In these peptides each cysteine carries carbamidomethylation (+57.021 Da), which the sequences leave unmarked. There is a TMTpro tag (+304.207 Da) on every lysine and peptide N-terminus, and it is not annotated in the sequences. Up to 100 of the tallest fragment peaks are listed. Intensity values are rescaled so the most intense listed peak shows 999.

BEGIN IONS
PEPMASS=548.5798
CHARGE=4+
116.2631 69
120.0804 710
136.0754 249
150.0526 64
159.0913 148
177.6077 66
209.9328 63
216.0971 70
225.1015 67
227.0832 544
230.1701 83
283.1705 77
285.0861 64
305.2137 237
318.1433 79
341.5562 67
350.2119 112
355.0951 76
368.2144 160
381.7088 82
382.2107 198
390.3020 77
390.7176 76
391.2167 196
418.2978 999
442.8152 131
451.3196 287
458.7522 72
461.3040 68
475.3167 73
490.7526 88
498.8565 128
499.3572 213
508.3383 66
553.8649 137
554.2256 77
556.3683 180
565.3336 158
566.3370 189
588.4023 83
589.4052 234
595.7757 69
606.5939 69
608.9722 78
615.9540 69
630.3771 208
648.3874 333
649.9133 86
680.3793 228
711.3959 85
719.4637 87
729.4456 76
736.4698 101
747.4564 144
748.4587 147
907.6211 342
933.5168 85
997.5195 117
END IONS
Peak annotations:
451.3196 y1 +K
498.8565 y3^2 +IK
556.3683 y4^2 +D
418.2978 b1 +L
648.3874 b3 +ET
747.4564 b4 +V
630.3771 b3-H2O
729.4456 b4-H2O
390.3020 a1
719.4637 a4
159.0913 immonium W
305.2137 whole tag
Putative IDs:
  LETVM(+15.99)WDIKK (confidence 99%)
Mods: oxidation on M5 | Formula: C82[13C]21H170N16[15N]6O26S | Precursor mass error: -0.1 ppm | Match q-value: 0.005 | Stretches of unproven order: E2-T3, M5-W6, I8-K9

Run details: Peptides were generated by digestion with trypsin. Recorded on Orbitrap Exploris 480. Multiply charged fragments may be listed at their singly charged m/z, since the data were charge-deconvoluted.